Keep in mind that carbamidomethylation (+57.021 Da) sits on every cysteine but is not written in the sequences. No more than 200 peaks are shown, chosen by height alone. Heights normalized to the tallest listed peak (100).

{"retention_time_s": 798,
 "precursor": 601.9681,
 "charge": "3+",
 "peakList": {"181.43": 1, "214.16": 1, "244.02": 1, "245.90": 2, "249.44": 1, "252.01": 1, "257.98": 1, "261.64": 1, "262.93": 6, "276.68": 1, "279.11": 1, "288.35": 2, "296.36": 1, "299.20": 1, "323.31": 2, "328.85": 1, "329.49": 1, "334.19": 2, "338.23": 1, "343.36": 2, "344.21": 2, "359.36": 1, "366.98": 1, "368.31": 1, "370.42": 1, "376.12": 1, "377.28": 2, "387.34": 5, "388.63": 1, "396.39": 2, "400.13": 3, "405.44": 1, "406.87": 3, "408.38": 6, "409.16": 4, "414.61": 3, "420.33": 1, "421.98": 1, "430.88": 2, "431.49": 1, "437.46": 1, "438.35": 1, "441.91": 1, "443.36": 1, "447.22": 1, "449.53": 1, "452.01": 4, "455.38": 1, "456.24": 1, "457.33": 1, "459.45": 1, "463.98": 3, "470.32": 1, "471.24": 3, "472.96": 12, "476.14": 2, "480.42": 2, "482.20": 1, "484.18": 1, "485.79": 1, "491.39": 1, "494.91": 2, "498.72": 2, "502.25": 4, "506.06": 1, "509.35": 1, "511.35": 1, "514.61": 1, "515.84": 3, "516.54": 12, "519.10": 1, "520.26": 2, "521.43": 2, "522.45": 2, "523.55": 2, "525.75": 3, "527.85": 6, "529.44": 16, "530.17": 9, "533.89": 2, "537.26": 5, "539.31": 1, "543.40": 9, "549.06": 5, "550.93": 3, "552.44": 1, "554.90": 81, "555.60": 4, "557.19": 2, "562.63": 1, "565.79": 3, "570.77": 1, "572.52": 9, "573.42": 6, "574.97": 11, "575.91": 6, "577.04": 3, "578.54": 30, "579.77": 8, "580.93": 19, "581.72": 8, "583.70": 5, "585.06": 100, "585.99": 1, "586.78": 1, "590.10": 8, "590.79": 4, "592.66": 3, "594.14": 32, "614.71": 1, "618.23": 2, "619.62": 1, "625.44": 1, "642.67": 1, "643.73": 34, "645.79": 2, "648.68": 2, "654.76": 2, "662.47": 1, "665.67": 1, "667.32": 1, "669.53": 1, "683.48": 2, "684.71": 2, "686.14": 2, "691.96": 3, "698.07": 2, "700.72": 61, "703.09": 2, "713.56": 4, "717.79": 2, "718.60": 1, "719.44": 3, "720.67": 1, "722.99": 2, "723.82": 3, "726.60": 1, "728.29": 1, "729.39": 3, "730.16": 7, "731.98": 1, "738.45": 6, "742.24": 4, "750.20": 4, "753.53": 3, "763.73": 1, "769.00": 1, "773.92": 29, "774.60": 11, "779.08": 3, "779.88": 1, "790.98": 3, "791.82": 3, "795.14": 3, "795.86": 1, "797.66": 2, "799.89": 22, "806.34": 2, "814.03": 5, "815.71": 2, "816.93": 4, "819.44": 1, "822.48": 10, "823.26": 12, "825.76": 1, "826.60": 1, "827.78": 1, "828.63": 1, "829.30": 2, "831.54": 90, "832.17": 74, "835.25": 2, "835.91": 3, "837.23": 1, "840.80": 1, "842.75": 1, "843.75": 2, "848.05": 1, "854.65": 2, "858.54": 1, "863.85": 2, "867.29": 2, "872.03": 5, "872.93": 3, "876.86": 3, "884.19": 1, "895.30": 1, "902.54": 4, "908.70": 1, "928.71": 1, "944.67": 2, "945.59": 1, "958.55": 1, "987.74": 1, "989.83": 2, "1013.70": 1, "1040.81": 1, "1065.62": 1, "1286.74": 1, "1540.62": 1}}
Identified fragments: 387.34 = y3 | 472.96 = y8^2+ | 502.25 = b5-NH3 | 516.54 = y13^3+ | 529.44 = y9^2+ | 543.40 = b10-H2O^2+ | 554.90 = y14^3+ | 572.52 = y5 | 578.54 = y15^3+ | 585.06 = y10-H2O^2+ | 594.14 = y10^2+ | 643.73 = y11^2+ | 683.48 = y6-H2O | 700.72 = y12^2+ | 773.92 = y13^2+ | 822.48 = y14-H2O^2+ | 831.54 = y14^2+ | 944.67 = y8 | 945.59 = y8 M+1
Top hit: AADM(ox)NVELENEGKVLR
Confidence: 0.99
Mods: oxidation on M4; Formula: C74H126N22O28S; Precursor error: -0.4 ppm; Intensity explained: 51%; Source protein: SHSP domain-containing protein (PTTT1_LOCUS29852, A0A8J9X3Q3); Position in protein: 76-91; Precursor neutral mass: 1802.882 Da

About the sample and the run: This one is from Phaeodactylum tricornutum. Digestion enzyme: trypsin. The measurements were made on LTQ Orbitrap. The fragment scans are low resolution (about ±0.5 m/z).